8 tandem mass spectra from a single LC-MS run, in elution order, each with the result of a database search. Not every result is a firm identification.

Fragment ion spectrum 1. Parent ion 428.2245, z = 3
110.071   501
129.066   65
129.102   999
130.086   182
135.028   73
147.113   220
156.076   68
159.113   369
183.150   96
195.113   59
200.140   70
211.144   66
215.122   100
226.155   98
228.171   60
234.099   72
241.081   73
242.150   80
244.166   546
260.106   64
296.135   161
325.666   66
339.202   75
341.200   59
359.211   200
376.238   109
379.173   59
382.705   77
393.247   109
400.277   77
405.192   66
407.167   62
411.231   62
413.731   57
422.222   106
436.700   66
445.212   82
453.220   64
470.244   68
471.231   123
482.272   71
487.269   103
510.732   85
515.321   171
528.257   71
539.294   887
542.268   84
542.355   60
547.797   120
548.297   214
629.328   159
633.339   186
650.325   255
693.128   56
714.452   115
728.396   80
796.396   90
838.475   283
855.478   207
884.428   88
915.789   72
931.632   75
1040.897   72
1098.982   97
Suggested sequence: KVMQEQGTHPK
Estimated probability: 0.99
Calculated monoisotopic mass: 1281.6500 Da
Fragment annotation: y1 (147.113) | y2 (244.166) | y4 (482.272) | y5 (539.294) | y7 (796.396) | b2 (228.171) | b3 (359.211) | b4 (487.269) | y1-H2O (129.102) | y1-NH3 (130.086) | y2-H2O (226.155) | y6-NH3 (650.325) | y6-NH3++ (325.666) | b2-NH3 (211.144) | b3-H2O (341.200) | b4-NH3 (470.244) | b8-H2O (884.428) | precursor-H2O+++ (422.222) | int. GTH (296.135) | imm. H (110.071)

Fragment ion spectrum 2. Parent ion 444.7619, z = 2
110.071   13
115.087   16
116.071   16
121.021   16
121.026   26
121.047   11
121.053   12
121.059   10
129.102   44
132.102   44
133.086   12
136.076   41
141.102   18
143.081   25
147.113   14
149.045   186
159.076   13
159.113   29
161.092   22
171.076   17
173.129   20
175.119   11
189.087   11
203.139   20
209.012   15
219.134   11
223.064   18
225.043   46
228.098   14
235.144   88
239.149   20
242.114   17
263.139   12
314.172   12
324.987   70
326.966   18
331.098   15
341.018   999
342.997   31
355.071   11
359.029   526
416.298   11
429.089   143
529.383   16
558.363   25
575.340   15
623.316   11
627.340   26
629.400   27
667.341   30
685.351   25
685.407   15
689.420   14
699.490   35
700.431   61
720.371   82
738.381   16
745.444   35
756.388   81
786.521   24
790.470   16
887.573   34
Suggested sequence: STAAGGIALK
Estimated probability: 0.75
Runners-up: TSAASVPKK (0.15)
The fragments do not clearly separate these candidates.
Fragment annotation for the first candidate: y1 (147.113) | y6 (558.363) | y7 (629.400) | y8 (700.431) | b2 (189.087) | y1-H2O (129.102) | b2-H2O (171.076) | b3-H2O (242.114) | a2 (161.092)

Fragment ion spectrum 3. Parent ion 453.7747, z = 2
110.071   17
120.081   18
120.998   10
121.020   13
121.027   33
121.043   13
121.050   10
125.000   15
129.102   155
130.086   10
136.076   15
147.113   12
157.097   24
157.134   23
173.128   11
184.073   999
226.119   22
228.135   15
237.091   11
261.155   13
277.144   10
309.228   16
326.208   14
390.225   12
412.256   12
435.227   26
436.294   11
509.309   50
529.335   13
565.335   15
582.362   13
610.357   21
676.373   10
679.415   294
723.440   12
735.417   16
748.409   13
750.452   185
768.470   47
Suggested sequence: GVAPQPPLK
Estimated probability: 0.99
Calculated monoisotopic mass: 905.5335 Da
Fragment annotation: y1 (147.113) | y5 (582.362) | y6 (679.415) | y7 (750.452) | b2 (157.097) | b3 (228.135) | y1-NH3 (130.086) | y4-H2O (436.294) | y5-NH3 (565.335) | a2 (129.102)

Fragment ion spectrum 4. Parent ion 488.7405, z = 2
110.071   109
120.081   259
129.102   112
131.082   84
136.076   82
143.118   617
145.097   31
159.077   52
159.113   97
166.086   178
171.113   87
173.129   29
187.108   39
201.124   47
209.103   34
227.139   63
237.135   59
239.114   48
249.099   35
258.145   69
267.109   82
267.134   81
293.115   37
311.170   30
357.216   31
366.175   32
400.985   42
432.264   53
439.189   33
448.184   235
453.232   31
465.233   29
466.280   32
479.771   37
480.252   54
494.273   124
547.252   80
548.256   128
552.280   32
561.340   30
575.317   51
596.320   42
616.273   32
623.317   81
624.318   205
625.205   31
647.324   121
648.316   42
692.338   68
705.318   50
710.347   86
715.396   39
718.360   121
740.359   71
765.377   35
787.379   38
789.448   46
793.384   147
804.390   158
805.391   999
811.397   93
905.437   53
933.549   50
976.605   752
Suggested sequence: ASIAHTETF
Estimated probability: 0.99
Calculated monoisotopic mass: 975.4662 Da
Fragment annotation: y1 (166.086) | y2 (267.134) | y6 (705.318) | y8 (905.437) | b2 (159.077) | b5 (480.252) | b7 (710.347) | b8 (811.397) | y5-H2O (616.273) | b7-H2O (692.338) | b8-H2O (793.384) | a2 (131.082) | imm. H (110.071) | imm. F (120.081)

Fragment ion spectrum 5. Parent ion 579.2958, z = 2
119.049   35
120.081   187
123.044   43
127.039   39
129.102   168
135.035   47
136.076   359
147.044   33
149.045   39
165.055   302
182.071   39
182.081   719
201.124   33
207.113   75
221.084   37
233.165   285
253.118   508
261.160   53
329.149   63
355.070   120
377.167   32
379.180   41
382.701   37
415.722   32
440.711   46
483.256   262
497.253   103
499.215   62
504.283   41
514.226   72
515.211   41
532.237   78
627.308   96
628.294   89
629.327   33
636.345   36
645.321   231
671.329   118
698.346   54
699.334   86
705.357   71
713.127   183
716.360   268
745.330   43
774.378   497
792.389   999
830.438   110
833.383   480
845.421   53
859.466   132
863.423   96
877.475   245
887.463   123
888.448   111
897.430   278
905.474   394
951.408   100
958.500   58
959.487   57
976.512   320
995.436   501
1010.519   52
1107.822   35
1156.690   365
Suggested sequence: FIKDSNSLAY
Estimated probability: 0.99
Calculated monoisotopic mass: 1156.5764 Da
Fragment annotation: y1 (182.081) | y2 (253.118) | y8 (897.430) | y9 (1010.519) | b2 (261.160) | b4 (504.283) | b6 (705.357) | b7 (792.389) | b8 (905.474) | b9 (976.512) | y8-NH3++ (440.711) | y9-NH3++ (497.253) | b7-H2O (774.378) | b8-H2O (887.463) | b8-NH3 (888.448) | b9-H2O (958.500) | b9-NH3 (959.487) | a2 (233.165) | a8 (877.475) | int. SL (201.124) | imm. F (120.081) | imm. Y (136.076)

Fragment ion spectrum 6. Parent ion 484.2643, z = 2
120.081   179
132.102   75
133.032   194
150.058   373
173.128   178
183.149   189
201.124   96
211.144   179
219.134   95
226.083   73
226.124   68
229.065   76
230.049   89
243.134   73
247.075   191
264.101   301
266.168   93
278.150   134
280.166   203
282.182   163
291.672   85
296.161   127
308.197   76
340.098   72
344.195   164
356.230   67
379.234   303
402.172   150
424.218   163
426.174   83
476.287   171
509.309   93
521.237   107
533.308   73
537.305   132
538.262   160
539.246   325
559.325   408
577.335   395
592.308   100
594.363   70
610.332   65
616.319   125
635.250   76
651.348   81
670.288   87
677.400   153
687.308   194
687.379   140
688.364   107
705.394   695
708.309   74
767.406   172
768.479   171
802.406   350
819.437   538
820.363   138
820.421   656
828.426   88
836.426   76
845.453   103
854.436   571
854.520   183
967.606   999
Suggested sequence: ISNSHPLSL
Estimated probability: 0.90
Calculated monoisotopic mass: 966.5134 Da
Fragment annotation: y1 (132.102) | y2 (219.134) | y7 (767.406) | y8 (854.436) | b2 (201.124) | b8 (836.426) | a2 (173.128)
Probable co-eluting peptide: LPAPPTQNM, charge 2, m/z 484.75; its peaks: y1 (150.058) | b2 (211.144) | y2 (264.101) | b3 (282.182) | b4 (379.234) | b5 (476.287) | b6 (577.335) | b7 (705.394) | b8 (819.437)

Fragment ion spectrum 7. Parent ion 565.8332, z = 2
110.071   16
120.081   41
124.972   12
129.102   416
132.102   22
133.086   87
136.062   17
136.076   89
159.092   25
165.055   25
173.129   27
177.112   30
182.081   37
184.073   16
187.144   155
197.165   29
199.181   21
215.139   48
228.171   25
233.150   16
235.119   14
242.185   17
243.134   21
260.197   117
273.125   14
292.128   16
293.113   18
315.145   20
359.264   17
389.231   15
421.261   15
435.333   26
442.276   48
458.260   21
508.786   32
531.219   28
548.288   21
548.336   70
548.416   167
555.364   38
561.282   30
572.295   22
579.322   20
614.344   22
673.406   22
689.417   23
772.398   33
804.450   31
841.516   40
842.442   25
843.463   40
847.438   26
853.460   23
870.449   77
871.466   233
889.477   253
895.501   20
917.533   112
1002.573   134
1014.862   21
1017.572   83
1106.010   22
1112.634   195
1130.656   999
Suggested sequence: KISEWQVKL
Estimated probability: 0.99
Calculated monoisotopic mass: 1129.6495 Da
Fragment annotation: y1 (132.102) | y2 (260.197) | y3 (359.264) | y5 (673.406) | y7 (889.477) | y8 (1002.573) | b2 (242.185) | b4 (458.260) | b6 (772.398) | b7 (871.466) | b7-H2O (853.460) | precursor (1130.656) | int. SEWQ (531.219) | imm. W (159.092)

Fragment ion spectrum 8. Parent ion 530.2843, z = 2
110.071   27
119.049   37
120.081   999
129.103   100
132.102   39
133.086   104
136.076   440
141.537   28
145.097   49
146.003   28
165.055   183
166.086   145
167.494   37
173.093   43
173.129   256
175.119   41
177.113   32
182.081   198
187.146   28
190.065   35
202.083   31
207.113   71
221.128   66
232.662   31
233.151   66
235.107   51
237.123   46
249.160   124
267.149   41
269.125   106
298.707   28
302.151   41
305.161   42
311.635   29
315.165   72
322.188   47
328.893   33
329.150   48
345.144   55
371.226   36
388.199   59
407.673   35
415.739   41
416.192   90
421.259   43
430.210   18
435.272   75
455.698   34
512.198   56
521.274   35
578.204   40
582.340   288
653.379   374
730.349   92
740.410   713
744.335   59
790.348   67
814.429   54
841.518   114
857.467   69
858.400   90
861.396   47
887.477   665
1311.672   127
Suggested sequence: ATFSAFIFR
Estimated probability: 0.99
Calculated monoisotopic mass: 1058.5549 Da
Fragment annotation: y1 (175.119) | y2 (322.188) | y3 (435.272) | y4 (582.340) | y5 (653.379) | y6 (740.410) | y7 (887.477) | b2 (173.093) | y2-NH3 (305.161) | b3-H2O (302.151) | a2 (145.097) | int. FS-CO (207.113) | int. FS (235.107) | imm. F (120.081)

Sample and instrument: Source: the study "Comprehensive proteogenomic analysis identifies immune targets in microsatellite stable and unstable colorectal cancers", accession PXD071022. Sample source (organism): Homo sapiens. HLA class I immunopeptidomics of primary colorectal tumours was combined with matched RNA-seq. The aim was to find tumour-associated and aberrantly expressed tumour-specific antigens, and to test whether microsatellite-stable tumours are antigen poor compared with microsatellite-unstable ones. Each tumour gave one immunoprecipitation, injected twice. Recorded for this sample: material: primary tumor tissue (colon); clinical group: colorectal adenocarcinoma; extract: HLA class I peptides (W6/32 immunoprecipitation). No enzymatic digestion preceded the measurement of these peptides. Data acquired on Orbitrap Ascend.